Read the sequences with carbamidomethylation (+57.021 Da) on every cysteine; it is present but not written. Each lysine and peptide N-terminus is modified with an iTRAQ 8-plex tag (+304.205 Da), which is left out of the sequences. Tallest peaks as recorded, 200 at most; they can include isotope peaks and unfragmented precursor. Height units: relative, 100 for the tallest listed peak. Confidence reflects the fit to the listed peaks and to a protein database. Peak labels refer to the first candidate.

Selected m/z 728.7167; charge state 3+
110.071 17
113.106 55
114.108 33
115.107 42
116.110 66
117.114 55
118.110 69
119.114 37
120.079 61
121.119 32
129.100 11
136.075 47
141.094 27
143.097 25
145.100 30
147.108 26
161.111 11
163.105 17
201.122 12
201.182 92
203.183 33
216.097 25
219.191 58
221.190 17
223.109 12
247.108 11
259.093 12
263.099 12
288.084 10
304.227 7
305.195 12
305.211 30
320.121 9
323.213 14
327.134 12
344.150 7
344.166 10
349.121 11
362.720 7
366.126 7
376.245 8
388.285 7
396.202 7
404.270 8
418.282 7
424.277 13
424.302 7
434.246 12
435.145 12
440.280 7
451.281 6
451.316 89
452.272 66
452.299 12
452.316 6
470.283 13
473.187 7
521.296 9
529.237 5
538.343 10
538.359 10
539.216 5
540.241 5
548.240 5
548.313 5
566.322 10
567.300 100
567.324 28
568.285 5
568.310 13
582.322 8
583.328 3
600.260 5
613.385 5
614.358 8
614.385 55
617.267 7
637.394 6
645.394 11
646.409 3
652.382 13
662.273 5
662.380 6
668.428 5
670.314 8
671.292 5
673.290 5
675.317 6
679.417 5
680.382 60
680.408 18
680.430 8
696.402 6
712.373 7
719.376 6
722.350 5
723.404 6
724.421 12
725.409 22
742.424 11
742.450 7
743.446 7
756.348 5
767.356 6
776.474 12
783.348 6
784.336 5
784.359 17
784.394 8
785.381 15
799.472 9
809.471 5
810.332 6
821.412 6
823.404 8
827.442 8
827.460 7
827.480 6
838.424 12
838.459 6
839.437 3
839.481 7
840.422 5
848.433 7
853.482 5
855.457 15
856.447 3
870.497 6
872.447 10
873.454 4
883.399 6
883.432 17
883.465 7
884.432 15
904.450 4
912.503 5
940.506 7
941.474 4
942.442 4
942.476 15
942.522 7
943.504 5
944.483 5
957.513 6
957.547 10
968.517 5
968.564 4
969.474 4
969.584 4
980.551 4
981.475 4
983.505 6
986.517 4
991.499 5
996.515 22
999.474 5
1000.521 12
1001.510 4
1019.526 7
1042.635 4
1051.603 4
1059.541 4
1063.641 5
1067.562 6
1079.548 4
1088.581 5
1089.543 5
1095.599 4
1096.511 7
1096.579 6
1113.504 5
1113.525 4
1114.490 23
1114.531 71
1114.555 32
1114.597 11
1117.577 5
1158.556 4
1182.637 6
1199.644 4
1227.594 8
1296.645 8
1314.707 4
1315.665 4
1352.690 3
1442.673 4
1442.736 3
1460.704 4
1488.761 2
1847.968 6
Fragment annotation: y1+ at 451.316; y2+ at 614.385; y3+ at 742.450; y4+ at 870.497; y5+ at 957.547; b1+ at 452.272; b2+ at 567.300; b3+ at 680.382; b4+ at 827.460; b5+ at 942.476; b7+ at 1114.531; b8+ at 1227.594; y3-H2O+ at 724.421; y3-NH3+ at 725.409; y4-NH3+ at 853.482; y5-NH3+ at 940.506; b3-H2O+ at 662.380; b6-H2O+ at 981.475; b7-H2O+ at 1096.511; b9-H2O+ at 1296.645; a1+ at 424.277; a3+ at 652.382; internal-DGD at 288.084; internal-FDG at 320.121; Y immonium at 136.075; intact tag at 305.211; reporter ion at 113.106; reporter ion at 114.108; reporter ion at 115.107; reporter ion at 116.110; reporter ion at 117.114; reporter ion at 118.110; reporter ion at 119.114; reporter ion at 121.119; y1+ isotope at 452.316; y3+ isotope at 743.446
Hits:
  FN(deam)LFDGDISQQYK (0.98)
Mass error: -3.5 ppm
Backbone bonds with an ion: 11 of 12
Residues the ladder does not order: G6-D7

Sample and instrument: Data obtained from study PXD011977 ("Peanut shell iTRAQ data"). Organism of origin: Arachis hypogaea. Sample details: run type: fraction series; material: shell; extract: high-pH reversed-phase peptide fraction; itraq channels: mixed treatment conditions. Enzyme used for proteolysis: trypsin. Instrument: TripleTOF 5600.